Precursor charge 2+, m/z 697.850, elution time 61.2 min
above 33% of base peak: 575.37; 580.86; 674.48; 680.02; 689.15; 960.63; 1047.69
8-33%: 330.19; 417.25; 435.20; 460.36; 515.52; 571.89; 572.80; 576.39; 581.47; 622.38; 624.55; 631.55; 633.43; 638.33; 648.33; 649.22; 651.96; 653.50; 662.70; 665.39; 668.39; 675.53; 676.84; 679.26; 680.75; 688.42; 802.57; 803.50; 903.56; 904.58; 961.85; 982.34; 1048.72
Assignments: 417.25 b4-H2O | 435.20 b4 | 460.36 y4 | 575.37 y5 | 576.39 y5 isotope | 580.86 y11++ | 624.55 y12++ | 674.48 y6 | 689.15 precursor-H2O++ | 802.57 y7 | 903.56 y8 | 904.58 y8 isotope | 960.63 y9 | 1047.69 y10 | 1048.72 y10 isotope
Proposed peptides:
  FSLSGTQVDEGVR | very strong, 99%
Calculated monoisotopic mass: 1393.6838 Da | Matched intensity: 53% | Cleavages seen: 9 of 12 | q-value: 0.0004 | Source protein: Dihydropyrimidinase-related protein 3 (DPYSL3, Q14195) | Location: 538-550 | Neutral mass: 1393.685 Da | Specificity: one end was not made by the enzyme | Order not shown by the fragments: E10-R13

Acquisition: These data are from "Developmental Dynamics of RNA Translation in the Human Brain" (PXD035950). Sample origin: Homo sapiens. Conditions of this sample: material: neurons. Digestion was done with trypsin. Instrument and fragmentation method: LTQ Orbitrap Velos, CID. Fragments were measured at unit resolution, so match them within 0.5 m/z.